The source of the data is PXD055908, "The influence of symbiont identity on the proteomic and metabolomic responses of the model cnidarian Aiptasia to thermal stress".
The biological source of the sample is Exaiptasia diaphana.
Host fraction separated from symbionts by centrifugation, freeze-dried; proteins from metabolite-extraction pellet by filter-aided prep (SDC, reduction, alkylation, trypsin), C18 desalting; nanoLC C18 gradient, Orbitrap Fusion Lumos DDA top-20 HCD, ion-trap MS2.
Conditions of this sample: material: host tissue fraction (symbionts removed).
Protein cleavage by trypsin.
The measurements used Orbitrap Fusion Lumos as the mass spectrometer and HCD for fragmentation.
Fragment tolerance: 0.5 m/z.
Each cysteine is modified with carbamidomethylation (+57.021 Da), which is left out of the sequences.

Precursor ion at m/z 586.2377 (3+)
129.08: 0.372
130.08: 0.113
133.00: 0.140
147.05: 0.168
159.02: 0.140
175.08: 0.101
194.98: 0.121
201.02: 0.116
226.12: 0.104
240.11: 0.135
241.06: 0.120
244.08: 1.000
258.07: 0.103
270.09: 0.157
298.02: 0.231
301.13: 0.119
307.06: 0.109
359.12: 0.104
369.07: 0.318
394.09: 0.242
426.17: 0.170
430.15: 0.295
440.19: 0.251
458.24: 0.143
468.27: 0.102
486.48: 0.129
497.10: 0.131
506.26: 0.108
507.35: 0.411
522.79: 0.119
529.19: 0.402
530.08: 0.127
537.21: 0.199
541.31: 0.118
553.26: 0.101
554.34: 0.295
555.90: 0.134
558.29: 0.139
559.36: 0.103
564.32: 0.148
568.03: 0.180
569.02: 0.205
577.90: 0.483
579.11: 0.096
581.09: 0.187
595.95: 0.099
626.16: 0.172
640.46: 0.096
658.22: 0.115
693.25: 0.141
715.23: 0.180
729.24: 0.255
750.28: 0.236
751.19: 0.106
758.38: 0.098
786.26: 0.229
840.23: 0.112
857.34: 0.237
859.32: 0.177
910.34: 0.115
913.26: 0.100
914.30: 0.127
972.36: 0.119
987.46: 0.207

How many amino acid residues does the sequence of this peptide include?
It has 15 residues.

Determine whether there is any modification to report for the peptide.
No reportable modification.

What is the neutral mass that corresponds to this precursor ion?
It is 1755.691 Da, since (m/z − 1.00728) × 3 gives that value.

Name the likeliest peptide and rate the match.
EKGEQCDCGDALSCK
Assignment confidence: high, 99%

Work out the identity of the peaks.
y1+ +K: 147.05
y2+ +C: 307.06
y3+ +S: 394.09
y4+ +L: 507.35
y6+ +DA: 693.25
y8+ +CG: 910.34
b2+ +EK: 258.07
b11++: 626.16
y1-H2O+: 129.08
b2-H2O+: 240.11
b4-H2O+: 426.17
b6-NH3+: 715.23
y7+ or y13++: 750.28

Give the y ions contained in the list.
y1, y2, y3, y4, y6 and y8.

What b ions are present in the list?
b2 and b11.

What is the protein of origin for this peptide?
ADAM10 endopeptidase (A0A913XV00), residues 442 to 456.